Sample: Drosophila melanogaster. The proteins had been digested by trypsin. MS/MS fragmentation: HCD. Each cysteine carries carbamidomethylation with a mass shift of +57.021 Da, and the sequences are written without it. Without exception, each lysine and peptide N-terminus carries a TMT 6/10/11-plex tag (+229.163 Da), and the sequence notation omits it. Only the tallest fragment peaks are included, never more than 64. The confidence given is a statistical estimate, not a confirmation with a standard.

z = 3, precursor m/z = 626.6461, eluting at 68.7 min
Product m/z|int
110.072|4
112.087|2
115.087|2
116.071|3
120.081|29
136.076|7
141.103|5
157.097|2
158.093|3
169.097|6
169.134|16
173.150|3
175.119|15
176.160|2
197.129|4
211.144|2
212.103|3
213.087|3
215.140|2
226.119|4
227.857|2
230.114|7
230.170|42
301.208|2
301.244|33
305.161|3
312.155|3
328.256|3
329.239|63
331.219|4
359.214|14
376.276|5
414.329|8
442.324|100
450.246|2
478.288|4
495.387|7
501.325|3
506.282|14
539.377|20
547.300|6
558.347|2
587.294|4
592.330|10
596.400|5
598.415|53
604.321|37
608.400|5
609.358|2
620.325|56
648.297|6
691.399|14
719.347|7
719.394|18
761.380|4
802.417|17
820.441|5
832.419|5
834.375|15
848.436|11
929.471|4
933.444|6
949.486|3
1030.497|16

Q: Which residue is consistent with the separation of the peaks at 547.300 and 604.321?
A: For a gap of 57.021, the match is glycine (G), with residue mass 57.021.

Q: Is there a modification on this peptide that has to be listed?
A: The answer is no.

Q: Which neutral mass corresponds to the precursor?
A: Evaluating 3 × (m/z − 1.00728) gives 1876.916 Da.

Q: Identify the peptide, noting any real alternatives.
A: EFNVEPVDDGPGAFR
Match confidence: very high, 99%
Close rivals: none

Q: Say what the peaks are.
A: 112.087 -> imm(R-NH3), 120.081 -> imm(F), 158.093 -> y_1-NH3, 175.119 -> y_1, 212.103 -> int GPG, 226.119 -> int PGA, 230.170 -> tag ion, 305.161 -> y_2-NH3, 312.155 -> int PVD, 331.219 -> a_1, 359.214 -> b_1, 450.246 -> y_4, 478.288 -> a_2, 506.282 -> b_2, 547.300 -> y_5, 587.294 -> y_6-NH3, 592.330 -> a_3, 604.321 -> y_6, 620.325 -> b_3, 691.399 -> a_4, 719.347 -> y_7, 719.394 -> b_4, 820.441 -> a_5, 834.375 -> y_8, 848.436 -> b_5, 933.444 -> y_9, 1030.497 -> y_10

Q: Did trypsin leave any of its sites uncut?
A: Missed sites: 0.

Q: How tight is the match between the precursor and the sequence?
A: Error +0.3 ppm vs. calculated m/z 626.6459.

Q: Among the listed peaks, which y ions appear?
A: y1, y4, y5, y6, y7, y8, y9 and y10.

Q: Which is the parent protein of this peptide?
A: Large ribosomal subunit protein uL18 (RpL5, Q9W5R8), residues 129 to 143 (not unique: other genes encoding it, 1).